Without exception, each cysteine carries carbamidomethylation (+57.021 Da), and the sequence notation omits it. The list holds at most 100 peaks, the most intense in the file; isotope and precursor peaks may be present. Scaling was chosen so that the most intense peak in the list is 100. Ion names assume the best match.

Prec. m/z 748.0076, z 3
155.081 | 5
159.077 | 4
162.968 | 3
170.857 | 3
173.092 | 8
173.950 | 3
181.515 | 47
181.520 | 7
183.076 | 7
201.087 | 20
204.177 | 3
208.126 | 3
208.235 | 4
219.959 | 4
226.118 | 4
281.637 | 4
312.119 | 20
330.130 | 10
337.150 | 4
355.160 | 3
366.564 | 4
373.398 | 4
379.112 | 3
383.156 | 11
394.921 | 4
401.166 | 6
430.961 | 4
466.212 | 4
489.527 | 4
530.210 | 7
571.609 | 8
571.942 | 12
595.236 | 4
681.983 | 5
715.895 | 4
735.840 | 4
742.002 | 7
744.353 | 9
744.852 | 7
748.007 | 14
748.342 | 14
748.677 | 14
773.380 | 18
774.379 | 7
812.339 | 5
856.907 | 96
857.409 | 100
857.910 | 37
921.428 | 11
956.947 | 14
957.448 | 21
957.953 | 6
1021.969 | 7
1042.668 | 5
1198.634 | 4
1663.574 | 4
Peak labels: 159.077 is internal SA | 173.092 is a2 | 183.076 is b2-H2O | 201.087 is b2 | 226.118 is internal PQ | 312.119 is b3-H2O | 330.130 is b3 | 337.150 is internal EPQ-H2O | 355.160 is internal EPQ | 383.156 is b4-H2O | 401.166 is b4 | 530.210 is b5 | 735.840 is y14-NH3 2+ | 742.002 is p-H2O 3+ | 744.353 is y14 2+ | 744.852 is y14 2+ M+1 | 748.007 is p 3+ | 748.342 is p 3+ M+1 | 748.677 is p 3+ M+2 | 773.380 is y8 | 774.379 is y8 M+1 | 856.907 is y16 2+ | 857.409 is y16 2+ M+1 | 857.910 is y16 2+ M+2 | 921.428 is y17 2+ | 956.947 is y18 2+ | 957.448 is y18 2+ M+1 | 957.953 is y18 2+ M+2
Interpretation: EAEAEPQQEEEAKPEANGSAK
Certainty: 90%
Modified residues: none
Precursor mass error: -1.0 ppm
Bond coverage: 6 of 20
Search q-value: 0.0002
Source protein: Srp40 C-terminal domain-containing protein (CHLRE_01g055400v5, A0A2K3E8B7)
Location: 152-172
Organism: Chlamydomonas reinhardtii
Stretches of unproven order: E1-A2, P6-Q7, Q8-K13, P14-K21

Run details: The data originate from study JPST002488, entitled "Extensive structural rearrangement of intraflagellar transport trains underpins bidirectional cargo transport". The sample analysed here came from Chlamydomonas reinhardtii. Deciliated cilia cross-linked in situ with 1 mM DSSO, acetone precipitated, reduced, alkylated, digested with trypsin/LysC, C18 desalted, fractionated by Superdex 30 size exclusion chromatography; Orbitrap Eclipse LC-MS with FAIMS at several compensation voltages. The sample: strain: CC-4422 (dhc1b-3, mt+); genotype: dhc1b-3 temperature-sensitive dynein-2 heavy chain mutant; material: cilia; treatment: 34 °C for 10 hours, in situ DSSO cross-linking; medium: Tris-acetate-phosphate (TAP); extract: DSSO cross-linked peptides, size exclusion chromatography fraction; fraction: SEC C4. The digestion used trypsin. Instrument | Orbitrap Eclipse.